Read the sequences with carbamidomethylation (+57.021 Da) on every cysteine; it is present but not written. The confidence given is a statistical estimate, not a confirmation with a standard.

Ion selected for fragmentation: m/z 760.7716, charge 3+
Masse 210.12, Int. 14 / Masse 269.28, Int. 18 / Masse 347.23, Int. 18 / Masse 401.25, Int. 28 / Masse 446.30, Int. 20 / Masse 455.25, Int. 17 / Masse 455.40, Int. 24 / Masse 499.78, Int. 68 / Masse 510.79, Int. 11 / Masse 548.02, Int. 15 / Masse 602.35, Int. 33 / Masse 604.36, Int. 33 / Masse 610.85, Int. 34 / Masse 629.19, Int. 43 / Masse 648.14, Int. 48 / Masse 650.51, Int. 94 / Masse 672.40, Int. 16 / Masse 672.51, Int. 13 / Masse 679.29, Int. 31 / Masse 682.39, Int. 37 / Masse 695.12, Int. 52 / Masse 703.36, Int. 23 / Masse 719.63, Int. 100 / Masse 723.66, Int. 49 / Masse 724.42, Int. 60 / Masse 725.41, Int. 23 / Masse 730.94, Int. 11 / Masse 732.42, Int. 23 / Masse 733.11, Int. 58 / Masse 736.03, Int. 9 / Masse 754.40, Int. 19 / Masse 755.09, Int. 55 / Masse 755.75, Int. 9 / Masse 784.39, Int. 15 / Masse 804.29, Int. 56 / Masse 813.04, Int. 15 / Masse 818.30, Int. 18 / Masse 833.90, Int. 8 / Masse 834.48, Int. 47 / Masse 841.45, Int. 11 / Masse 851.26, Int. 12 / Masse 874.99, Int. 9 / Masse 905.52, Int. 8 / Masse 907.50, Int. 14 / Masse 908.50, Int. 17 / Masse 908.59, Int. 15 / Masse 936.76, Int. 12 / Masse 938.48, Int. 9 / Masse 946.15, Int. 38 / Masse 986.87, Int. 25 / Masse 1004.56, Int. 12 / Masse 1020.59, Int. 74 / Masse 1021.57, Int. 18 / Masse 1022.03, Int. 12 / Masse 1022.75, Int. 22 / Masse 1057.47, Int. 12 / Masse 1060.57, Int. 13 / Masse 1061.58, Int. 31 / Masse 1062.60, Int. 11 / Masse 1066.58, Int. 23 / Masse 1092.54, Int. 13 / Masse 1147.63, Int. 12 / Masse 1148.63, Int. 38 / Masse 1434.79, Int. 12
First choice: LPLNMLPQLISNLTQASVSLK (high, 90%)
Modified residues: none
Chemical formula: C102H178N26O30S
Mass error: +0.3 ppm
Matched intensity: 16%
Bonds covered: 8 of 20
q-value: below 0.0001
Protein's organism: Homo sapiens
Fragment assignments: 1020.59 (b9+), 755.09 (p-NH3+++), 682.39 (b6+), 604.36 (y6+), 732.42 (y7+), 446.30 (y4+), 347.23 (y3+), 907.50 (b8+), 1147.63 (y11+)

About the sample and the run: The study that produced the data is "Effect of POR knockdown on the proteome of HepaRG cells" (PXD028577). organism=Homo sapiens. Recorded for this sample: strain: HepaRG; material: differentiated HepaRG cells; genotype: vector control. Peptides were produced with trypsin as the protease. Acquired on 6550 iFunnel Q-TOF LC/MS.